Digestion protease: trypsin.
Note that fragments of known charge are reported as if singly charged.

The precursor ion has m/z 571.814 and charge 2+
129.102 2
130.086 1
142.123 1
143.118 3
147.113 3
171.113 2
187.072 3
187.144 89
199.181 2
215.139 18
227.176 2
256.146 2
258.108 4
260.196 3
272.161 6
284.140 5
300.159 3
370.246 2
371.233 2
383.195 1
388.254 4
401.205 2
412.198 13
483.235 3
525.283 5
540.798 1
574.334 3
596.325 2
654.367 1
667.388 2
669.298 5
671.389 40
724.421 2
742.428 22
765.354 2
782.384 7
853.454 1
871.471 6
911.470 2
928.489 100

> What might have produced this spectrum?
TLGEAPWQLK [near certain, 99%]

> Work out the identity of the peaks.
129.102 is y1-H2O, 130.086 is y1-NH3, 143.118 is int(LG-CO), 147.113 is y1, 171.113 is int(LG), 187.072 is int(GE), 187.144 is a2, 215.139 is b2, 256.146 is int(PW-CO), 258.108 is int(GEA), 260.196 is y2, 272.161 is b3, 284.140 is int(PW), 370.246 is y3-H2O, 371.233 is y3-NH3, 383.195 is b4-H2O, 388.254 is y3, 401.205 is b4, 412.198 is int(PWQ), 483.235 is int(APWQ), 525.283 is int(PWQL), 574.334 is y4, 654.367 is y5-NH3, 671.389 is y5, 742.428 is y6, 853.454 is y7-H2O, 871.471 is y7, 911.470 is y8-NH3, 928.489 is y8

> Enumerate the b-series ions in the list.
b2, b3 and b4.

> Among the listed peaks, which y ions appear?
y1, y2, y3, y4, y5, y6, y7 and y8.